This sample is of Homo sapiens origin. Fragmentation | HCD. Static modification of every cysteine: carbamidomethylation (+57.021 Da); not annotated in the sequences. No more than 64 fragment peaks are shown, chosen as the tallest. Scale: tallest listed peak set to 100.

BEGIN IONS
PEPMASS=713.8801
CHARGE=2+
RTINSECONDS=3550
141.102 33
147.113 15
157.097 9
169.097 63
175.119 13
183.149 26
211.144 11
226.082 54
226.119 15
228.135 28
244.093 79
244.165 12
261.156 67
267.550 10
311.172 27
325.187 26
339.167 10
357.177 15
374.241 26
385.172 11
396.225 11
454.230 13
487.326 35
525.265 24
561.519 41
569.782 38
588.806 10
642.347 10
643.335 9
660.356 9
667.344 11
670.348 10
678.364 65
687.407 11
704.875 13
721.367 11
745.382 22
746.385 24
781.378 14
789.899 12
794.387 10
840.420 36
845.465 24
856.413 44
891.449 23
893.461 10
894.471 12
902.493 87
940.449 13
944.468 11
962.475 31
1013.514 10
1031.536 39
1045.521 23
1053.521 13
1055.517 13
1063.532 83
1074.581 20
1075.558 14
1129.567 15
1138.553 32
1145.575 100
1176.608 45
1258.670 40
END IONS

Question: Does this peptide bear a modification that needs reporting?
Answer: No, none to report.

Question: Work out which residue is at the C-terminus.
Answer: K, that is, lysine.

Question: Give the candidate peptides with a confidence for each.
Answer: APLNEGGTAELLNK
Match confidence: 99%

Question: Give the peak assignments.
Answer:
| m/z | ion |
|---|---|
| 1145.575 | y11 |
| 902.493 | y9 |
| 244.093 | int. NE |
| 261.156 | y2 |
| 678.364 | y13 2+ |
| 169.097 | b2 |
| 226.082 | int. NE-H2O |
| 1258.670 | y12 |
| 1031.536 | y10 |
| 487.326 | y4 |
| 141.102 | a2 |
| 228.135 | int. LN |
| 374.241 | y3 |
| 325.187 | int. PLN |
| 183.149 | int. PL-CO |
| 525.265 | b5 |
| 845.465 | y8 |
| 147.113 | y1 |
| 357.177 | int. LNE |
| 454.230 | int. PLNE |
| 940.449 | b10 |
| 704.875 | precursor-H2O 2+ |
| 1053.521 | b11 |
| 211.144 | int. PL |
| 687.407 | y6 |
| 396.225 | b4 |
| 1013.514 | y10-H2O |
| 339.167 | int. LNE-H2O |

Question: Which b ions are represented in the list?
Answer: b2, b4, b5, b10 and b11.

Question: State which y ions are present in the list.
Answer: y1, y2, y3, y4, y6, y8, y9, y10, y11, y12 and y13.